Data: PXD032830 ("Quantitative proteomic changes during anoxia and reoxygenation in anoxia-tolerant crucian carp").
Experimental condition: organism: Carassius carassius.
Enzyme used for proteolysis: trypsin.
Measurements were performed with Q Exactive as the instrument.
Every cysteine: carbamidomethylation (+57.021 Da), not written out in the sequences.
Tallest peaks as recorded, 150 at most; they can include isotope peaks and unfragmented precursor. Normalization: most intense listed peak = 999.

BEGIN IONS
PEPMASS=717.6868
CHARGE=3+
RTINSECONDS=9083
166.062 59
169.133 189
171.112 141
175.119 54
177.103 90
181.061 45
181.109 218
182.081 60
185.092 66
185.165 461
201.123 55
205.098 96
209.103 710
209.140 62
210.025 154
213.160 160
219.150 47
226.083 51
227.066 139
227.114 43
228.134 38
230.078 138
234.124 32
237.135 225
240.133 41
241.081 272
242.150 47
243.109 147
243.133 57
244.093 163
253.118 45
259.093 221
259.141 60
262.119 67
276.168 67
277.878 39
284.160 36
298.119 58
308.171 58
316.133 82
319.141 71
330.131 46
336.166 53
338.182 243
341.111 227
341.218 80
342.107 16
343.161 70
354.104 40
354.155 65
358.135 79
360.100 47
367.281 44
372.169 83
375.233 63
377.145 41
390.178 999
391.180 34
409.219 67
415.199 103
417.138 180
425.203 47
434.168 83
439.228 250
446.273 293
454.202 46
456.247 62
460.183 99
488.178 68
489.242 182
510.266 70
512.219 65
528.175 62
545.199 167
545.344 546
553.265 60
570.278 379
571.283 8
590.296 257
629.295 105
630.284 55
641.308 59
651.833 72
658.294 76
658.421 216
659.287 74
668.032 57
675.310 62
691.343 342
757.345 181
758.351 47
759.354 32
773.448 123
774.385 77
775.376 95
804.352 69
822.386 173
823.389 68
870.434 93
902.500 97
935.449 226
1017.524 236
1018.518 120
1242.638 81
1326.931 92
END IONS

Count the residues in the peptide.
It contains 19 residues.

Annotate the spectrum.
[(182.081, "y1+ +Y"), (253.118, "y2+ +A"), (390.178, "y3+ +H"), (489.242, "y4+ +V"), (590.296, "y5+ +T"), (691.343, "y6+ +T"), (822.386, "y7+ +M"), (935.449, "y8+ +L"), (213.160, "b2+ +VI"), (341.218, "b3+ +Q"), (456.247, "b4+ +D"), (570.278, "b5+ +N"), (774.385, "b7+ +FG"), (372.169, "y3-H2O+"), (553.265, "b5-NH3+"), (757.345, "b7-NH3+"), (870.434, "b8-NH3+"), (185.165, "a2+"), (308.171, "int. VHA"), (319.141, "int. NFG"), (330.131, "int. EEA"), (338.182, "int. TVH"), (358.135, "int. QDN"), (377.145, "int. DNF"), (409.219, "int. TVHA"), (434.168, "int. DNFG"), (439.228, "int. TTVH"), (391.180, "y3+ isotope"), (571.283, "b5+ isotope"), (758.351, "b7-NH3+ isotope"), (759.354, "b7-NH3+ 2nd isotope"), (823.389, "y7+ isotope")]

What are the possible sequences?
VIQDNFGIEEALMTTVHAY
Match probability: 0.99

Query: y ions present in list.
y1, y2, y3, y4, y5, y6, y7 and y8.

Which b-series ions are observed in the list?
b2, b3, b4, b5 and b7.